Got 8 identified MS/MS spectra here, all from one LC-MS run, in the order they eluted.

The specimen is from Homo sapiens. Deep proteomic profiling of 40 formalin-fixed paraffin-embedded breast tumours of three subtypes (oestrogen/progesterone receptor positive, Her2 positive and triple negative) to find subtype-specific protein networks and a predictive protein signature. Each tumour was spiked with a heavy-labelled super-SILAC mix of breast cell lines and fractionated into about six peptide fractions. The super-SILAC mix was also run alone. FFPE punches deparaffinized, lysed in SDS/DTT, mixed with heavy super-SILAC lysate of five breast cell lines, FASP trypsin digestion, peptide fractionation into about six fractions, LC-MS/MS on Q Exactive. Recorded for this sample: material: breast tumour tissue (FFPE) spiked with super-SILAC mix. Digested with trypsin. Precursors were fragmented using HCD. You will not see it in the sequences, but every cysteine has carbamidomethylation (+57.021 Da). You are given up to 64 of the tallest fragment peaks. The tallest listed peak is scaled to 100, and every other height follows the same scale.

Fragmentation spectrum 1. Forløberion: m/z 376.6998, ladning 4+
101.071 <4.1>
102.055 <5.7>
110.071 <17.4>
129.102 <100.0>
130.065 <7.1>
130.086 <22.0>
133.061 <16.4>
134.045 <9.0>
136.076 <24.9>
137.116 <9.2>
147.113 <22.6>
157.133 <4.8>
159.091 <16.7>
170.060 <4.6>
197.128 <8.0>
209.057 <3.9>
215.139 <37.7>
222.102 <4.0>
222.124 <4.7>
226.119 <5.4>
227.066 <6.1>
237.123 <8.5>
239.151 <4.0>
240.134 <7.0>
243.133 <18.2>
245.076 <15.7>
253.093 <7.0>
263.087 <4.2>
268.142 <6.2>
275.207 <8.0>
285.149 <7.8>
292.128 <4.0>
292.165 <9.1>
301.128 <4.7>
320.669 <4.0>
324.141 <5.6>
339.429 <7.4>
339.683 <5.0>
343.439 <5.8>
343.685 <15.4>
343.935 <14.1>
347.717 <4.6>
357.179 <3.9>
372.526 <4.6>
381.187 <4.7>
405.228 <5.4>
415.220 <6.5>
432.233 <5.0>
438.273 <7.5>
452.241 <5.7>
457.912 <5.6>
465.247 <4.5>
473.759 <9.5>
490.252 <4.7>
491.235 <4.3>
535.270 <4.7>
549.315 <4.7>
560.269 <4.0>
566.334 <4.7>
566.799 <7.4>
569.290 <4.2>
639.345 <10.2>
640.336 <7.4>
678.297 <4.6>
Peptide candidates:
1. DQKWHDKQYKK (confidence 99%)
Theoretical neutral mass: 1502.7630 Da; Mass error: +4.7 ppm; Measured neutral mass: 1502.770 Da; Order not shown by the fragments: D1-K3
What each peak is: {"129.102": "y1-18", "136.076": "immonium Y", "147.113": "y1", "130.086": "y1-17", "110.071": "immonium H", "159.091": "immonium W", "473.759": "y7(2+)", "275.207": "y2", "438.273": "y3", "566.799": "y8(2+)", "227.066": "b2-17", "452.241": "int KWH", "405.228": "y6(2+)", "381.187": "int HDK", "566.334": "y4", "678.297": "b5-17", "347.717": "y5(2+)", "465.247": "y7-17(2+)", "101.071": "immonium Q"}

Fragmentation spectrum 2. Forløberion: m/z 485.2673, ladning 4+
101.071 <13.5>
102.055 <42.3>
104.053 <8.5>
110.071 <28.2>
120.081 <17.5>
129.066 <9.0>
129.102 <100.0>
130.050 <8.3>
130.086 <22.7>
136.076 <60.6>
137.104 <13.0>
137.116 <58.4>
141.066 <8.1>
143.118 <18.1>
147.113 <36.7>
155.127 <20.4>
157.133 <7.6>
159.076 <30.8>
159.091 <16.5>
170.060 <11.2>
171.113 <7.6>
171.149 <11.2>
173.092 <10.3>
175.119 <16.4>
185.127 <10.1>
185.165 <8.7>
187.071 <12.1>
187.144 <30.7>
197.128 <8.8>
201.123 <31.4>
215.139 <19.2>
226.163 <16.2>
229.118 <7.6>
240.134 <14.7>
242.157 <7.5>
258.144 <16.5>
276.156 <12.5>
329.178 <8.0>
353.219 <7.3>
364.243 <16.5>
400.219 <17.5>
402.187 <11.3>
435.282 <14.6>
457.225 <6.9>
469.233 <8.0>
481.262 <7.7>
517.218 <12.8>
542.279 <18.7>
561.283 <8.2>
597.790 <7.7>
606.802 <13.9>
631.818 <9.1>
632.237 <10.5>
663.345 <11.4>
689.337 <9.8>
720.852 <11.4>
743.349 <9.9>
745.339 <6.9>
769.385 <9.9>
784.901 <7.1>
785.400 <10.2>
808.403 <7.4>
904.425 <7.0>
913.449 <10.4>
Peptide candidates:
1. KLQKDLEGLSQRHEEK (confidence 99%)
Theoretical neutral mass: 1937.0330 Da; Mass error: +3.6 ppm; Measured neutral mass: 1937.040 Da; Order not shown by the fragments: K1-Q3, G8-L9, S10-E14
What each peak is: {"129.102": "y1-18", "102.055": "immonium E", "147.113": "y1", "110.071": "immonium H", "130.086": "y1-17", "542.279": "y9(2+)", "258.144": "y2-18", "606.802": "y10(2+)", "101.071": "immonium Q", "276.156": "y2", "720.852": "y12(2+)", "663.345": "y11(2+)", "913.449": "y7", "785.400": "y13(2+) M+1", "597.790": "y10-18(2+)", "808.403": "y6-18", "353.219": "b3-17", "784.901": "y13(2+)", "457.225": "y7(2+)"}

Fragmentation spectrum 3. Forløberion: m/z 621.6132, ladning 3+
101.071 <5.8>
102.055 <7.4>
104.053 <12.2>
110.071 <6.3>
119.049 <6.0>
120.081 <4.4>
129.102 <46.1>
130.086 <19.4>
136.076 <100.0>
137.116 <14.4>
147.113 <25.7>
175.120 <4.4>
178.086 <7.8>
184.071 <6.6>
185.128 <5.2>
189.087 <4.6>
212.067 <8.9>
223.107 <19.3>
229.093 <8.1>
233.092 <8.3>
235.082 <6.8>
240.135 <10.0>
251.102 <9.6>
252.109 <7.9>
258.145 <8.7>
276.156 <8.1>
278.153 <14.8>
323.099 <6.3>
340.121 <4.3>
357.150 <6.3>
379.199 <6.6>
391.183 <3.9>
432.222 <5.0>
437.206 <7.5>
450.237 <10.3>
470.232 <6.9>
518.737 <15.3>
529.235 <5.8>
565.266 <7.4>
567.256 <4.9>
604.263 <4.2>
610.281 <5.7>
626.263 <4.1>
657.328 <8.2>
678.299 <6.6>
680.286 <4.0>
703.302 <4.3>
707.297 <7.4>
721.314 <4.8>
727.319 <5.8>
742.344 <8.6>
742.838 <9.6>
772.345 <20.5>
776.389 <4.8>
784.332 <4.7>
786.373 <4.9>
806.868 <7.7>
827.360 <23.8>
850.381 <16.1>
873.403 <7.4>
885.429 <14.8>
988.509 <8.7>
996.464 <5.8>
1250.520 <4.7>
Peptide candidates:
1. YSEKQERN[+0.9840]FDDATMK (confidence 90%)
2. YSEKQ[+0.9840]ERNFDDATMK (confidence 10%)
The site of the modification is ambiguous.
Theoretical neutral mass: 1861.8152 Da; Mass error: +1.4 ppm; Measured neutral mass: 1861.818 Da; Order not shown by the fragments: Q5-N8
What each peak is, taking the likeliest candidate: {"136.076": "immonium Y", "129.102": "y1-18", "147.113": "y1", "827.360": "y7", "130.086": "y1-17", "223.107": "a2", "850.381": "y14(2+)", "518.737": "b8(2+)", "278.153": "y2", "104.053": "immonium M", "450.237": "y4", "240.135": "int EK-18", "251.102": "b2", "258.145": "int EK", "742.344": "y12(2+)", "233.092": "b2-18", "806.868": "y13(2+)", "102.055": "immonium E", "565.266": "y5", "707.297": "b11(2+)", "678.299": "y11(2+)", "379.199": "y3", "101.071": "immonium Q", "529.235": "int QERN[+0.9840]", "432.222": "y4-18", "567.256": "y14(3+)", "784.332": "b13-18(2+)", "120.081": "immonium F", "680.286": "y6"}

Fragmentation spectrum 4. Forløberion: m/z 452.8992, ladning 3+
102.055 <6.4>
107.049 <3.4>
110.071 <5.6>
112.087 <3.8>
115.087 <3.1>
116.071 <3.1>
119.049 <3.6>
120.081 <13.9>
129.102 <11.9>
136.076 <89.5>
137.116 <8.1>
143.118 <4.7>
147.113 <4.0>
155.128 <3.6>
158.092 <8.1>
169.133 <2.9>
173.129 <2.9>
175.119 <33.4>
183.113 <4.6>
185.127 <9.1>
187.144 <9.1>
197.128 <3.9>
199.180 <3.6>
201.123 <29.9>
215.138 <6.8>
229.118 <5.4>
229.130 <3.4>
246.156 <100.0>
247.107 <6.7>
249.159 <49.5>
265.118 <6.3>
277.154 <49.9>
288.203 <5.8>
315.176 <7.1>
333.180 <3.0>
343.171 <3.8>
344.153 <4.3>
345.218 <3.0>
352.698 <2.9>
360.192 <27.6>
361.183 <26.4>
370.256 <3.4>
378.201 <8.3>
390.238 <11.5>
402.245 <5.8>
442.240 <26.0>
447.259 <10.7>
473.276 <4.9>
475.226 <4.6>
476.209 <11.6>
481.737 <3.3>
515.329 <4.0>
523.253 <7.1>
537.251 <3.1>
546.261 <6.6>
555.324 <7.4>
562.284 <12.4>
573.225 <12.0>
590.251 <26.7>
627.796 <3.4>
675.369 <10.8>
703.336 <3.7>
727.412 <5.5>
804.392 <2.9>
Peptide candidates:
1. IYLYTLNDN[+0.9840]AR (confidence 98%)
Theoretical neutral mass: 1355.6721 Da; Mass error: +2.7 ppm; Measured neutral mass: 1355.676 Da; Order not shown by the fragments: I1-Y2, Y4-T5
What each peak is: {"246.156": "y2", "136.076": "immonium Y", "277.154": "b2", "249.159": "a2", "175.119": "y1", "360.192": "int LYT-18", "590.251": "y5", "361.183": "y3", "573.225": "y5-17", "476.209": "y4", "390.238": "b3", "187.144": "int TL-28", "378.201": "int LYT", "158.092": "y1-17", "215.138": "int TL", "247.107": "int YT-18", "265.118": "int YT", "475.226": "y8-18(2+)", "344.153": "y3-17", "197.128": "int TL-18", "343.171": "y3-18", "112.087": "immonium R-17", "703.336": "y6", "229.130": "y2-17"}

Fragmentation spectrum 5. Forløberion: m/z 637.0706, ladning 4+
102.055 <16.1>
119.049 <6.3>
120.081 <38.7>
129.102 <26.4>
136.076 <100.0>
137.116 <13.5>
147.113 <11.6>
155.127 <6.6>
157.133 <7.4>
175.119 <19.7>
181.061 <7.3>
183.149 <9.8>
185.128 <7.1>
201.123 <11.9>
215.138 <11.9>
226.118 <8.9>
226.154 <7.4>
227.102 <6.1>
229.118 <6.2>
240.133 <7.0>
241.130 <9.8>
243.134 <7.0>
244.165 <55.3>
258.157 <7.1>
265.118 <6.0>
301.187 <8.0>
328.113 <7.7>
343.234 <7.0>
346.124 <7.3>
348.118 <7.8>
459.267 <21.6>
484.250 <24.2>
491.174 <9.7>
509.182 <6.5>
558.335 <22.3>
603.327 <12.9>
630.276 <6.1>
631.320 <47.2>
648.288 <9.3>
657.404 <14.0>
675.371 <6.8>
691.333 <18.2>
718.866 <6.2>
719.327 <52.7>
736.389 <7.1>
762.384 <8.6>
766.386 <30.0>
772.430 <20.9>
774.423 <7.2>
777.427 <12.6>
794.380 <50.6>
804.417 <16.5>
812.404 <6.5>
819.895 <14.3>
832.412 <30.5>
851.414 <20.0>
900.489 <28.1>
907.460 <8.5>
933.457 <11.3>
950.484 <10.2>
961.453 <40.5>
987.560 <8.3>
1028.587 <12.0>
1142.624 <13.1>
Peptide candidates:
1. TRPEFYLN[+0.9840]SYMNKQDVVNAVR (confidence 95%)
Theoretical neutral mass: 2544.2431 Da; Mass error: +4.0 ppm; Measured neutral mass: 2544.253 Da; Order not shown by the fragments: T1-R2, P3-E4, Y10-M11, N18-V20
What each peak is: {"136.076": "immonium Y", "794.380": "b6", "631.320": "b5", "120.081": "immonium F", "766.386": "a6", "900.489": "y8", "484.250": "b4", "558.335": "y5", "459.267": "y4", "772.430": "y7", "175.119": "y1", "102.055": "immonium E", "819.895": "y14(2+)", "657.404": "y6", "1142.624": "y10", "603.327": "a5", "1028.587": "y9", "201.123": "int LN[+0.9840]-28", "241.130": "b2-17", "762.384": "y13(2+)", "907.460": "b7", "258.157": "b2", "229.118": "int LN[+0.9840]", "718.866": "y12(2+)", "227.102": "int PE"}

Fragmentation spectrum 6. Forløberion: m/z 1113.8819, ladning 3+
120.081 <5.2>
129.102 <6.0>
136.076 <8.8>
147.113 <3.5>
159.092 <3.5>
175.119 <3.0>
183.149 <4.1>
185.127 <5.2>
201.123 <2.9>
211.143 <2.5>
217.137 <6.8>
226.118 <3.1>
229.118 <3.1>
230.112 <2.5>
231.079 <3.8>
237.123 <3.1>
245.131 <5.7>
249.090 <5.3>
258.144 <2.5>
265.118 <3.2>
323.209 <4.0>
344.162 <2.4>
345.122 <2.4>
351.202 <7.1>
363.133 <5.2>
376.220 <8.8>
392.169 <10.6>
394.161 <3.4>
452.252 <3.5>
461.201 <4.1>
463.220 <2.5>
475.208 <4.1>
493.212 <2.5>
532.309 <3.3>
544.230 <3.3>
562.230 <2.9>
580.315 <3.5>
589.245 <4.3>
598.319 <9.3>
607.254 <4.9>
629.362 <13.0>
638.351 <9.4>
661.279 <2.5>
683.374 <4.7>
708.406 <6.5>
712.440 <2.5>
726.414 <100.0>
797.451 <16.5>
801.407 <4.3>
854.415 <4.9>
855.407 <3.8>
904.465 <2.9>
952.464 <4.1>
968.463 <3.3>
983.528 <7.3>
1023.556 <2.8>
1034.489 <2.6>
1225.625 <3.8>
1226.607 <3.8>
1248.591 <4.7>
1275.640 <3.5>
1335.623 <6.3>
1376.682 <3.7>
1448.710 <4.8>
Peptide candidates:
1. MIM[+15.9949]TNPIATGKDPTFDTITYEWAPPGVTQK (confidence 85%)
2. M[+15.9949]IMTNPIATGKDPTFDTITYEWAPPGVTQK (confidence 5%)
The site of the modification is ambiguous.
Theoretical neutral mass: 3338.6203 Da; Mass error: +1.1 ppm; Measured neutral mass: 3338.624 Da; Order not shown by the fragments: M1-I2, P6-A8, T9-I18, Y20-E21, G26-V27, T28-Q29
What each peak is, taking the likeliest candidate: {"726.414": "y7", "797.451": "y8", "629.362": "y6", "392.169": "b3", "136.076": "immonium Y", "376.220": "y3", "983.528": "y9", "351.202": "int PPGV", "217.137": "a2", "708.406": "y7-18", "129.102": "y1-18", "245.131": "b2", "249.090": "int M[+15.9949]T", "363.133": "int M[+15.9949]TN", "120.081": "immonium F", "185.127": "int IA", "607.254": "b5", "589.245": "b5-18", "475.208": "b4-18", "461.201": "int DPTF", "183.149": "int PI-28", "1225.625": "b12-64", "1226.607": "y22(2+)", "231.079": "int M[+15.9949]T-18", "1376.682": "y12", "452.252": "int PPGVT", "147.113": "y1", "1275.640": "y11", "159.092": "immonium W", "394.161": "int TYE", "968.463": "y17-18(2+)", "532.309": "y5", "265.118": "int TY", "237.123": "int TY-28", "201.123": "int VT", "230.112": "int TQ", "493.212": "b4", "258.144": "y2-17", "211.143": "int PI", "345.122": "int M[+15.9949]TN-18"}

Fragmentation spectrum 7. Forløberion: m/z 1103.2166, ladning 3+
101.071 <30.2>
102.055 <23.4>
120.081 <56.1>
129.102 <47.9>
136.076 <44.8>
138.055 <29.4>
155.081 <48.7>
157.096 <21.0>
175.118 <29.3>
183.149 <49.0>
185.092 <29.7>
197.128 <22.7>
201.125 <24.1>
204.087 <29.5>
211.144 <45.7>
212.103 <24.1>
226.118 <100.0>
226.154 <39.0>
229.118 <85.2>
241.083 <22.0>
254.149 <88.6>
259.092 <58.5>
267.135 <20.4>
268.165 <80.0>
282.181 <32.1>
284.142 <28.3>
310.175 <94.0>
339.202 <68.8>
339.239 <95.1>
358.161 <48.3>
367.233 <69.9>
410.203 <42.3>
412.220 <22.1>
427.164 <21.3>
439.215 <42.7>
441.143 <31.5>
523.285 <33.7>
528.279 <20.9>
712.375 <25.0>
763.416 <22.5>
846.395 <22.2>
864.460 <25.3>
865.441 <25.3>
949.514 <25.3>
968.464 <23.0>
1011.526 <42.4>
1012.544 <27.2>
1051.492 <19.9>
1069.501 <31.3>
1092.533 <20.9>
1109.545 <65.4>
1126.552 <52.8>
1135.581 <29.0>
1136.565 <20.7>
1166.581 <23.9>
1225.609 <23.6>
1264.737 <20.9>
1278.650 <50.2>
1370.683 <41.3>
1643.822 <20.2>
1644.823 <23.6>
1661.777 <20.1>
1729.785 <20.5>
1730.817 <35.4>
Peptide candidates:
1. [-17.0265]-QVVEEPSPQLPADKFSAEFVDFTSQCLKK (confidence 90%)
Theoretical neutral mass: 3306.6118 Da; Mass error: +4.9 ppm; Measured neutral mass: 3306.628 Da; Order not shown by the fragments: Q1-V3, P6-S7, P8-L10, P11-E18, S24-K29
What each peak is: {"310.175": "b3", "339.202": "int PQL", "1109.545": "y19(2+)", "120.081": "immonium F", "1126.552": "y9", "1278.650": "y22(2+)", "358.161": "int VEE", "129.102": "y1-18", "439.215": "b4", "1011.526": "y8", "410.203": "int PSPQ", "1370.683": "y24(2+)", "523.285": "int PSPQL", "282.181": "a3", "101.071": "immonium Q", "864.460": "y7", "1225.609": "y10", "102.055": "immonium E", "968.464": "b18(2+)", "763.416": "y6", "412.220": "int PADK"}

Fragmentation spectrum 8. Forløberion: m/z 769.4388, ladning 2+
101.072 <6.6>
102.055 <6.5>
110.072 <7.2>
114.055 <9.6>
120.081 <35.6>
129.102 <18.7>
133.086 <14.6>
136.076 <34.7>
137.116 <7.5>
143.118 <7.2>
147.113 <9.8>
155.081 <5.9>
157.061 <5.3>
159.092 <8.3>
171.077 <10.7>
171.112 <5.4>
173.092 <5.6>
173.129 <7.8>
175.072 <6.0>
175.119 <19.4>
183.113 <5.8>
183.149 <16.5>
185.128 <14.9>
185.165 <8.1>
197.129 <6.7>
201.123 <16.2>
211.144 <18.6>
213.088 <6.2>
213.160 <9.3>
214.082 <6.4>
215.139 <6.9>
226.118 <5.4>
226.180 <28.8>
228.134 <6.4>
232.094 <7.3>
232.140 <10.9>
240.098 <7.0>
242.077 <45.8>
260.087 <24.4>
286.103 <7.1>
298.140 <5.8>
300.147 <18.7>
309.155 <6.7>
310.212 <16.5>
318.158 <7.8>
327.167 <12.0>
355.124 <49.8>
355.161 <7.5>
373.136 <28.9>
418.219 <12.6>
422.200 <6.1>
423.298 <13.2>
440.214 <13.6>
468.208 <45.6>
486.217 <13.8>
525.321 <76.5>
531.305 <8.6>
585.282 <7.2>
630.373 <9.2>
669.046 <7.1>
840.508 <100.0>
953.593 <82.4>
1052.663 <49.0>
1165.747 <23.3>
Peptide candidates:
1. [+43.0058]-AGNSLVLPIVLWGR (confidence 90%)
Theoretical neutral mass: 1536.8776 Da; Mass error: -9.5 ppm; Measured neutral mass: 1536.863 Da; Order not shown by the fragments: A1-S4, P8-I9
What each peak is: {"840.508": "y7", "953.593": "y8", "1052.663": "y9", "1165.747": "y10", "175.119": "y1", "310.212": "int VLP", "423.298": "int LVLP", "418.219": "y3", "232.140": "y2", "630.373": "y5", "531.305": "y4", "159.092": "immonium W"}